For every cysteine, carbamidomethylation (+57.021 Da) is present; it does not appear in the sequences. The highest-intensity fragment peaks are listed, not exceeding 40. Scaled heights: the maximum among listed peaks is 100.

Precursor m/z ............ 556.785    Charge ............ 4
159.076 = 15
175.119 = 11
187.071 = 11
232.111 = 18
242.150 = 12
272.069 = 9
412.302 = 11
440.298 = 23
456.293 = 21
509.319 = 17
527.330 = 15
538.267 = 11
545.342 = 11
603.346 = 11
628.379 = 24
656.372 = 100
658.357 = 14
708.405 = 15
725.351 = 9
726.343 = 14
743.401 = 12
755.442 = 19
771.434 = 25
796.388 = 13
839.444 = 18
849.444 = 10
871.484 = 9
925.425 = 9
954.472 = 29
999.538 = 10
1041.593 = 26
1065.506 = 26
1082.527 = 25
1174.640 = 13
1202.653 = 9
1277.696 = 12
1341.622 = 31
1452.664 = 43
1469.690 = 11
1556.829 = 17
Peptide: RLGLSEVQCVQDMYNGVKK, probability 0.99
Bonds covered: 10 of 18
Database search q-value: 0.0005
Precursor neutral mass: 2223.111 Da
Peak labels:
159.076 = 15 ?
175.119 = 11 ?
187.071 = 11 ?
232.111 = 18 ?
242.150 = 12 ?
272.069 = 9 ?
412.302 = 11 a4
440.298 = 23 b4
456.293 = 21 ?
509.319 = 17 b5-H2O
527.330 = 15 b5
538.267 = 11 ?
545.342 = 11 y5
603.346 = 11 ?
628.379 = 24 a6
656.372 = 100 b6
658.357 = 14 ?
708.405 = 15 y6
725.351 = 9 ?
726.343 = 14 y12-H2O^2
743.401 = 12 ?
755.442 = 19 b7
771.434 = 25 ?
796.388 = 13 ?
839.444 = 18 y7
849.444 = 10 ?
871.484 = 9 ?
925.425 = 9 ?
954.472 = 29 y8
999.538 = 10 ?
1041.593 = 26 ?
1065.506 = 26 y9-NH3
1082.527 = 25 y9
1174.640 = 13 ?
1202.653 = 9 ?
1277.696 = 12 ?
1341.622 = 31 y11
1452.664 = 43 y12-NH3
1469.690 = 11 y12
1556.829 = 17 ?

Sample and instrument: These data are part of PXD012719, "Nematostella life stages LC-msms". Sample: Nematostella vectensis. Digestion protease: trypsin. Acquired on Q Exactive. Fragment m/z values are singly charged equivalents where a charge could be assigned, and as recorded otherwise.